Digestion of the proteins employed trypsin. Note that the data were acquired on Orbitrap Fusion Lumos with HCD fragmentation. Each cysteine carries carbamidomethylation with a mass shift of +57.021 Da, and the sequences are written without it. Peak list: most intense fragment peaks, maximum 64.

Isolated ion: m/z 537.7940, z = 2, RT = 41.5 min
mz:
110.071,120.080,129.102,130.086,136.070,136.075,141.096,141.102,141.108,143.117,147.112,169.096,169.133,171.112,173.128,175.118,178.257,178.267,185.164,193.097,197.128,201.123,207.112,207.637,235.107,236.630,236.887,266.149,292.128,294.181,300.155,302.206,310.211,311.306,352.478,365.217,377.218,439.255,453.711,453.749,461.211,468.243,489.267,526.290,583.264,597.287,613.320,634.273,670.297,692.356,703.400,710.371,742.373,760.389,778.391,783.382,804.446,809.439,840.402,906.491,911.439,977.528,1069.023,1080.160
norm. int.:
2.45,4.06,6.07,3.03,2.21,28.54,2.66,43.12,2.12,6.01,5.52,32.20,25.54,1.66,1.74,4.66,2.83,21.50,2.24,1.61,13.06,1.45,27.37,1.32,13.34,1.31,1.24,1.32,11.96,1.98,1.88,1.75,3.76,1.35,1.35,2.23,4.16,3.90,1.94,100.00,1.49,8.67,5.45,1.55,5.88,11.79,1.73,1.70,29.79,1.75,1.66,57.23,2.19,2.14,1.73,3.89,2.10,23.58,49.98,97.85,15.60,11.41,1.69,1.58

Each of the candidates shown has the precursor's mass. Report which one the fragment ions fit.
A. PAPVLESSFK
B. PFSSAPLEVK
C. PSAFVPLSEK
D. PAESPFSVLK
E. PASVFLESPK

Candidate A, PAPVLESSFK. b and y ion matches: 13 for A, 3 for B, 3 for C, 6 for D and 6 for E.

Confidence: secure
Peaks accounted for:
immonium F	120.080
y1-H2O	129.102
y1-NH3	130.086
a2	141.102
y1	147.112
b2	169.096
int. PV-CO	169.133
int. PV	197.128
int. SF-CO	207.112
int. SF	235.107
b3	266.149
y2	294.181
int. PVL	310.211
b4	365.217
int. PVLE	439.255
y8++	453.749
y4	468.243
y9++	489.267
int. PVLES	526.290
y5	597.287
int. PVLESS	613.320
y6-H2O	692.356
y6	710.371
y7	809.439
y8	906.491
y9	977.528